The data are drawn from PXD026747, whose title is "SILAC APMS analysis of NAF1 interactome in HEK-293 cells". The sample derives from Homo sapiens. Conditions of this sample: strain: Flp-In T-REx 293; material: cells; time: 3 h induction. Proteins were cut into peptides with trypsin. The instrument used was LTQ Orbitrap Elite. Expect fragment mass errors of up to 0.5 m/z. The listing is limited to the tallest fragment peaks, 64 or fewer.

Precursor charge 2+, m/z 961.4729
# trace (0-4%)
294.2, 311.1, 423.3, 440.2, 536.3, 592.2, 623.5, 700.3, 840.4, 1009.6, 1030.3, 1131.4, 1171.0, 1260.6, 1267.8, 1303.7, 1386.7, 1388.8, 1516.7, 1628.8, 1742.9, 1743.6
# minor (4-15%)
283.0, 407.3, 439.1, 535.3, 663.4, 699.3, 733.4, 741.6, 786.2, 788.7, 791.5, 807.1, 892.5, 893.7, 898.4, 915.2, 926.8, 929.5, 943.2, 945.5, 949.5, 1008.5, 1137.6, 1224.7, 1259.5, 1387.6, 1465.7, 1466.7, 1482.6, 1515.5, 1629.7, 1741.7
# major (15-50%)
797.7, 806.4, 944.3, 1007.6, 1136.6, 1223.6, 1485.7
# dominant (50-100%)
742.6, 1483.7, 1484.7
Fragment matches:
294.2,y2 +IR[Label:13C(6)]
407.3,y3 +I
535.3,y4 +Q
663.4,y5 +Q
791.5,y6 +Q
892.5,y7 +T
1007.6,y8 +D
1136.6,y9 +E
1223.6,y10 +S
1386.7,y11 +Y
1483.7,y12 +P
742.6,y12²⁺
806.4,y13²⁺ +Q
311.1,b2 +FY
439.1,b3 +Q
699.3,b5 +PY
786.2,b6 +S
915.2,b7 +E
1030.3,b8 +D
1131.4,b9 +T
1259.5,b10 +Q
1387.6,b11 +Q
1515.5,b12 +Q
1628.8,b13 +I
1741.7,b14 +I
1465.7,y12-H2O
733.4,y12-H2O²⁺
797.7,y13-H2O²⁺
898.4,b7-NH3
440.2,b3+i
700.3,b5+i
893.7,y7+i
1008.5,y8+i
1137.6,y9+i
1224.7,y10+i
1260.6,b10+i
1388.8,b11+i
1484.7,y12+i
1516.7,b12+i
1742.9,b14+i
ID: FYQPYSEDTQQQIIR[Label:13C(6)] (confidence 99%)
PTMs: a heavy SILAC label on R15
Molecular formula: C80[13C]6H126N22O28
Calculated mass: 1920.9313 Da
Precursor error: -0.0 ppm
Intensity explained: 81%
Backbone bonds with an ion: 13 of 14
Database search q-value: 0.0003
Residues whose order the peaks leave open: F1-Y2